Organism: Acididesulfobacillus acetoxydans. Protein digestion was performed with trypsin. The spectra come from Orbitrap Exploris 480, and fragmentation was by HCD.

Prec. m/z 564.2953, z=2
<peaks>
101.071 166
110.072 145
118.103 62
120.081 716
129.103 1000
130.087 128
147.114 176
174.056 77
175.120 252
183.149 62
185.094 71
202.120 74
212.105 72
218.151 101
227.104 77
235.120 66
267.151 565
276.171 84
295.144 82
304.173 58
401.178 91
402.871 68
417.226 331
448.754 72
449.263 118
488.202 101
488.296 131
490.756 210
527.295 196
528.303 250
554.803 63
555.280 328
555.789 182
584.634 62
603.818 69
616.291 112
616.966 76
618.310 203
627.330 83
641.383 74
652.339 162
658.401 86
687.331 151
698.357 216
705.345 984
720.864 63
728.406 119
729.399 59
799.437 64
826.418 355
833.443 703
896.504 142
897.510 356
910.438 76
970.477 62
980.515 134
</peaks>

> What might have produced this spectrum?
FFKSAEEAAK
Probability correct: 0.99

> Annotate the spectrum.
147.114 -> y1 | 218.151 -> y2 | 618.310 -> y6 | 705.345 -> y7 | 833.443 -> y8 | 417.226 -> y8^2 | 980.515 -> y9 | 490.756 -> y9^2 | 295.144 -> b2 | 910.438 -> b8 | 129.103 -> y1-H2O | 130.087 -> y1-NH3 | 687.331 -> y7-H2O | 267.151 -> a2 | 555.280 -> p-H2O^2 | 555.789 -> p-NH3^2 | 276.171 -> internal FK | 120.081 -> Imm-F

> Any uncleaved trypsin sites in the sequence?
The sequence shows 1: after K3.

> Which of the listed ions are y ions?
y1, y2, y6, y7, y8 and y9.

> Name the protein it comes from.
Uncharacterized ArCR, COG2043 (DEACI_1328, A0A8S0Y2D8), residues 32 to 41.